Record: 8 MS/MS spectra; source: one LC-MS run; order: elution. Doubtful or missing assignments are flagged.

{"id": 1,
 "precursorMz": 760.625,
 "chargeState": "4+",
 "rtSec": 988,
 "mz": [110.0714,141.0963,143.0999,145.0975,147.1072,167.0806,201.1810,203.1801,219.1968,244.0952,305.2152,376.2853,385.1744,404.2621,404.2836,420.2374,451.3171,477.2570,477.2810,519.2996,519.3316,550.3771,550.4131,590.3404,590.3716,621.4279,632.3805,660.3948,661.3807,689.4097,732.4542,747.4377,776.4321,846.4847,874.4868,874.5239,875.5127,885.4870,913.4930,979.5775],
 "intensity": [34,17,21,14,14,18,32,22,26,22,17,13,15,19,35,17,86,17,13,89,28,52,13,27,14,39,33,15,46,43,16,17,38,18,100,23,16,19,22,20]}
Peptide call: (+304.21)-VDIGANPSAEGGEEDESVDDQAVK(+304.21), probability 90%
Monoisotopic mass: 3038.4778 Da | Intensity explained: 46% | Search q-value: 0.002 | Precursor neutral mass: 3038.471 Da
Peak assignments: 376.2853 [a1]; 404.2836 [b1]; 451.3171 [y1]; 519.2996 [b2]; 550.3771 [y2]; 621.4279 [y3]; 632.3805 [b3]; 689.4097 [b4]; 732.4542 [y4-NH3]; 846.4847 [y5-H2O]; 874.4868 [b6]

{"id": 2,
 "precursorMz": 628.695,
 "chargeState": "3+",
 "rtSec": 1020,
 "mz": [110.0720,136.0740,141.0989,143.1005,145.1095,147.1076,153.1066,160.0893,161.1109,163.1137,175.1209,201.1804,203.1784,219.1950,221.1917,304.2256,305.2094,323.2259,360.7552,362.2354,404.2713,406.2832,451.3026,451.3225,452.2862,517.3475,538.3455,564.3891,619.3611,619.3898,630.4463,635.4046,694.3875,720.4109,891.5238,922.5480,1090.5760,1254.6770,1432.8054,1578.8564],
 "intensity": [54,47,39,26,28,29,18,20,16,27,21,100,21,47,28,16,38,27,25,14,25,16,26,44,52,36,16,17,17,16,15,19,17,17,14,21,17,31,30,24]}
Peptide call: (+304.21)-FPGQLN(+0.98)SDLRK(+304.21), probability 20%; (+304.21)-FPGQ(+0.98)LNSDLRK(+304.21), probability 5%
Precursor neutral mass: 1883.063 Da
Peak assignments (top candidate): 360.7552 [y3²⁺]; 451.3225 [y1]; 452.2862 [b1]; 922.5480 [y5]; 1432.8054 [y10]

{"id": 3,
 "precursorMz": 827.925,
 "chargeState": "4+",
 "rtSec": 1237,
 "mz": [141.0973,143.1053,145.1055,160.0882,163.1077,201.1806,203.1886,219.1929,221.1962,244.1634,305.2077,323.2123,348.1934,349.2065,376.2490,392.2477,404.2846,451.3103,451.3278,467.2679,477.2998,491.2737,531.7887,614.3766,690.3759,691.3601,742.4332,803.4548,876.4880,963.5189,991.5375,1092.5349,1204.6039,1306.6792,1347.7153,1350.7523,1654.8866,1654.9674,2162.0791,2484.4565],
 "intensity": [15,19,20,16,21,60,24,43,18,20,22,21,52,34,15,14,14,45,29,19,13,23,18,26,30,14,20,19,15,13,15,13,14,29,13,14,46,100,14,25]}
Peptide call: (+304.21)-ADSNVC(+57.02)K(+304.21)YTNATPEPSEWPTK(+304.21) isolated at M+1, probability 30%; (+304.21)-SERLNSGVMVVEPSETLFNDMMSK(+304.21), probability 10%; (+304.21)-IEDDITRLSGGGDWHM(+15.99)AYIIMYK(+304.21), probability 10%
Precursor neutral mass: 3307.671 Da (M+1 peak)
Peak assignments (top candidate): 376.2490 [b1]; 451.3103 [y1]; 491.2737 [b2]

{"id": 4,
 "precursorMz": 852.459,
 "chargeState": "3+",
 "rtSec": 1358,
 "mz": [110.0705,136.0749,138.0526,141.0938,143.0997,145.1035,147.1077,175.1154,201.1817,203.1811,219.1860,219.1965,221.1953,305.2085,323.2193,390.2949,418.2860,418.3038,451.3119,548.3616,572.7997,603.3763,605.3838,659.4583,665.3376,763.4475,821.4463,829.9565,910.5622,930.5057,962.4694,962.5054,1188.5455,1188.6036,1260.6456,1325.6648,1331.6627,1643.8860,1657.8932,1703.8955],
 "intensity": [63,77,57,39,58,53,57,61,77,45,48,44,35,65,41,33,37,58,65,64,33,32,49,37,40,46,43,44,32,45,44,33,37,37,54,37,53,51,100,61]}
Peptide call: (+304.21)-LIGAPPGYVGHEEGGQLTEAVR isolated at M+1, probability 60%
Precursor neutral mass: 2554.355 Da (M+1 peak)
Peak assignments: 110.0705 [Imm-H]; 136.0749 [Imm-Y]; 418.3038 [b1]; 930.5057 [y9]; 1188.6036 [y11]; 1325.6648 [y12]

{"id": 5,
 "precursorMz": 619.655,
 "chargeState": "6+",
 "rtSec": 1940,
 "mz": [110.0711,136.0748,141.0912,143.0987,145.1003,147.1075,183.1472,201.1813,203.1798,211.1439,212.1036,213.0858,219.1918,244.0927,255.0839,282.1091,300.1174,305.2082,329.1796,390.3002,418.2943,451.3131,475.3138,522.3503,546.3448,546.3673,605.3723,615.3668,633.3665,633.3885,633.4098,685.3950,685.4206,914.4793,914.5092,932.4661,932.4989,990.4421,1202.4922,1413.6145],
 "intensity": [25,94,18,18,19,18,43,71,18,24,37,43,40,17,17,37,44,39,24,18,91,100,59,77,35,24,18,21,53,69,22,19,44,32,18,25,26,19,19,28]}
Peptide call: (+304.21)-LGASPDSIAN(+0.98)GIPLEDFGHGHPDPNLTYAK(+304.21), probability 80%; (+304.21)-LGASPDSIANGIPLEDFGHGHPDPNLTYAK(+304.21) isolated at M+1, probability 5%; (+304.21)-LGASPDSIANGIPLEDFGHGHPDPN(+0.98)LTYAK(+304.21), probability 5%
Precursor neutral mass: 3711.886 Da
Peak assignments (top candidate): 110.0711 [Imm-H]; 136.0748 [Imm-Y]; 183.1472 [internal IP-CO]; 211.1439 [internal IP]; 212.1036 [internal PN]; 213.0858 [internal PD]; 244.0927 [internal AN(+0.98)G]; 300.1174 [internal SPD]; 305.2082 [cleaved tag]; 329.1796 [internal NLT]; 390.3002 [a1]; 418.2943 [b1]; 451.3131 [y1]; 475.3138 [b2]; 522.3503 [y2]; 546.3448 [b3]; 615.3668 [b4-H2O]; 633.3885 [b4]; 685.4206 [y3]; 914.4793 [b7-H2O]; 932.4989 [b7]

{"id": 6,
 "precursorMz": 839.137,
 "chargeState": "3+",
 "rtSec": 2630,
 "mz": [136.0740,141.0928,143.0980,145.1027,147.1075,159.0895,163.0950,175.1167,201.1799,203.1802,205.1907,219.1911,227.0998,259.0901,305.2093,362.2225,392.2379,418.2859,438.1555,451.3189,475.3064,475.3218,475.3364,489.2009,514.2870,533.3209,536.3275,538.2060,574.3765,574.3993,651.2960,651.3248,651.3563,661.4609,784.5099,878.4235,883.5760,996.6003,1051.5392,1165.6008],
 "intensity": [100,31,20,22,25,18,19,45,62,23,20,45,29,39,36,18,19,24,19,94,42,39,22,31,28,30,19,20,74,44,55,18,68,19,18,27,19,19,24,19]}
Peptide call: (+304.21)-GLVPIVEPEILLDGDHPIER, probability 90%
Monoisotopic mass: 2514.4000 Da | Intensity explained: 26% | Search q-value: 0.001 | Precursor neutral mass: 2514.389 Da
Peak assignments: 175.1167 [y1]; 305.2093 [cleaved tag]; 362.2225 [b1]; 475.3064 [b2]; 514.2870 [y4]; 574.3765 [b3]; 651.3563 [y5]; 784.5099 [b5]; 883.5760 [b6]

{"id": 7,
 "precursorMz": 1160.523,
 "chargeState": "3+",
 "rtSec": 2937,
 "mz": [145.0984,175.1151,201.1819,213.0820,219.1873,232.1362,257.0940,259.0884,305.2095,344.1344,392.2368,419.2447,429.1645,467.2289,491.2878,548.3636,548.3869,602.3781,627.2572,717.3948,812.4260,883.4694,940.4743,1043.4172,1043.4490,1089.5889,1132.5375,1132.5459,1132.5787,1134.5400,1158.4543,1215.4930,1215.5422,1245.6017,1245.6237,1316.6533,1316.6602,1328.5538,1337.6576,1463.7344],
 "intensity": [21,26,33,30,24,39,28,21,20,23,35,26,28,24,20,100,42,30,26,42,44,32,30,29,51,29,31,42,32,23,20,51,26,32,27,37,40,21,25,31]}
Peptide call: (+304.21)-WASYAGPGGWNDPDMLEIGN(+0.98)GGMTTEEYR, probability 90%
Monoisotopic mass: 3478.5389 Da | Intensity explained: 25% | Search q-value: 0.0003 | Protein match: Alpha-galactosidase (Ahy_A05g023683, A0A445D468) | Precursor neutral mass: 3478.547 Da
Peak assignments: 467.2289 [y3]; 491.2878 [b1]; 812.4260 [b4]; 883.4694 [b5]; 940.4743 [b6]; 1043.4490 [y9]; 1158.4543 [y10]; 1215.4930 [y11]; 1328.5538 [y12]; 1337.6576 [b10]

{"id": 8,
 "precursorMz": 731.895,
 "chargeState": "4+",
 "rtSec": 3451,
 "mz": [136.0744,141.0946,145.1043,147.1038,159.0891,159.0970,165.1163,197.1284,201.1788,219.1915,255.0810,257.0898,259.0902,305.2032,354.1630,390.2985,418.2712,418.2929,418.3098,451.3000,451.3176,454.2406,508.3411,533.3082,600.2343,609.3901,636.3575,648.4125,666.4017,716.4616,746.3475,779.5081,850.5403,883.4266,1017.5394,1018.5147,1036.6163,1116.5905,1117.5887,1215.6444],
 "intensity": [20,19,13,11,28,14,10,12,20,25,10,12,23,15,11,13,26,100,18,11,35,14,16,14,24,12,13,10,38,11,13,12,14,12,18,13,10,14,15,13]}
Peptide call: (+304.21)-IPSWN(+0.98)N(+0.98)VVLAYEPVWAIGTGK(+304.21), probability 70%; (+304.21)-IPSWNN(+0.98)VVLAYEPVWAIGTGK(+304.21) isolated at M+1, probability 5%; (+304.21)-IPSWN(+0.98)NVVLAYEPVWAIGTGK(+304.21) isolated at M+1, probability 5%
Precursor neutral mass: 2923.551 Da
Peak assignments (top candidate): 136.0744 [Imm-Y]; 159.0891 [Imm-W]; 197.1284 [internal PV]; 305.2032 [y3²⁺]; 390.2985 [a1]; 418.2929 [b1]; 451.3176 [y1]; 508.3411 [y2]; 609.3901 [y3]; 666.4017 [y4]; 779.5081 [y5]; 850.5403 [y6]; 1018.5147 [b6]; 1036.6163 [y7]; 1117.5887 [b7]

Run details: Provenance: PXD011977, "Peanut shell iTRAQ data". Material from Arachis hypogaea was analysed. Conditions of this sample: run type: fraction series; material: shell; extract: high-pH reversed-phase peptide fraction; itraq channels: mixed treatment conditions. Peptides were produced with trypsin as the protease. Source instrument: TripleTOF 5600.